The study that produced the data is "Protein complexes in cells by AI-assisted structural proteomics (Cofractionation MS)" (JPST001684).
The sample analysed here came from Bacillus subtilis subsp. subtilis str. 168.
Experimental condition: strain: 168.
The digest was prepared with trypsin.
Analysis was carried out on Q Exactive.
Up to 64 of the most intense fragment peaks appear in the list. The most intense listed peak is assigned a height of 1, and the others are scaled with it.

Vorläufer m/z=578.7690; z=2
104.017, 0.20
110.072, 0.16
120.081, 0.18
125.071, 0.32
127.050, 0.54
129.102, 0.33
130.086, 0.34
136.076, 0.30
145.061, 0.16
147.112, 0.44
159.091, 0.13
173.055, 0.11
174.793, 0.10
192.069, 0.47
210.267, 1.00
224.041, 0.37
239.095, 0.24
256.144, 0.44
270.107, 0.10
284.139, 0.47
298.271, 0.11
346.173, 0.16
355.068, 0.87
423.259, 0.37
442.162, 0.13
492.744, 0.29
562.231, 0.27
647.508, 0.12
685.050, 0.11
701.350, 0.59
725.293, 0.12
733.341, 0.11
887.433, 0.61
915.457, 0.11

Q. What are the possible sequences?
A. GDPWYDYLK (firm)

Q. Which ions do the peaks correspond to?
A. 129.102 -> y1-H2O | 130.086 -> y1-NH3 | 136.076 -> imm. Y | 145.061 -> a2 | 147.112 -> y1 | 159.091 -> imm. W | 173.055 -> b2 | 270.107 -> b3 | 423.259 -> y3 | 442.162 -> internal-YDY | 492.744 -> y7++ | 562.231 -> internal-DPWY | 701.350 -> y5 | 725.293 -> internal-PWYDY | 887.433 -> y6

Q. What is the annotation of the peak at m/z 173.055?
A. The ion at m/z 173.055 is b2, corresponding to the first 2 residues (GD), charge 1+.

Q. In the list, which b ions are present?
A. b2 and b3.

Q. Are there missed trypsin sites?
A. No site was missed.